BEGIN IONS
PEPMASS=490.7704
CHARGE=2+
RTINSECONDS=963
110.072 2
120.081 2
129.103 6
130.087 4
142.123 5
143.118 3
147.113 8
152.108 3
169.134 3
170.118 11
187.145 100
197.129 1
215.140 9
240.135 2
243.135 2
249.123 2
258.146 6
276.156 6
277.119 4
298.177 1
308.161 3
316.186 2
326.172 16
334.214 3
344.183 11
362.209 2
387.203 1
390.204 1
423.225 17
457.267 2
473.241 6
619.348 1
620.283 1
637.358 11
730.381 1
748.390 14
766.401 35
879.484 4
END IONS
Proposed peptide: TIEK(hib)FEK (prob. 90%)
Modified residues: hydroxyisobutyrylation on K4
Molecular formula: C45H73N9O15
Monoisotopic mass: 979.5226 Da
Error: +3.7 ppm
Matched intensity: 86%
Neutral mass: 979.526 Da
Order not fixed by the main ion series: none
Assignments: 120.081 (Imm-F); 129.103 (y1-H2O); 130.087 (y1-NH3); 147.113 (y1); 187.145 (a2); 197.129 (b2-H2O); 215.140 (b2); 243.135 (int. IE); 249.123 (int. FE-CO); 258.146 (y2-H2O); 276.156 (y2); 277.119 (int. FE); 316.186 (a3); 326.172 (b3-H2O); 334.214 (int. K(hib)F-CO); 344.183 (b3); 362.209 (int. K(hib)F); 423.225 (y3); 457.267 (int. IEK(hib)); 619.348 (y4-H2O); 637.358 (y4); 748.390 (y5-H2O); 766.401 (y5); 879.484 (y6)

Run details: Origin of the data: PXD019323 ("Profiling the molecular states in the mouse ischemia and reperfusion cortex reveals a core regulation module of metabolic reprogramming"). Species of origin: Mus musculus. The study examines how lactate accumulating during the ischemia stage of ischemic stroke affects brain injury through protein lysine lactylation. Label-free proteome and lactylproteome profiling compared mouse ischemic cortex from sham mice, mice after 6 h ischemia, and mice after 1.5 h ischemia plus 24 h reperfusion, with three replicates per group. Digestion was done with trypsin. Instrument: Q Exactive Plus, HCD.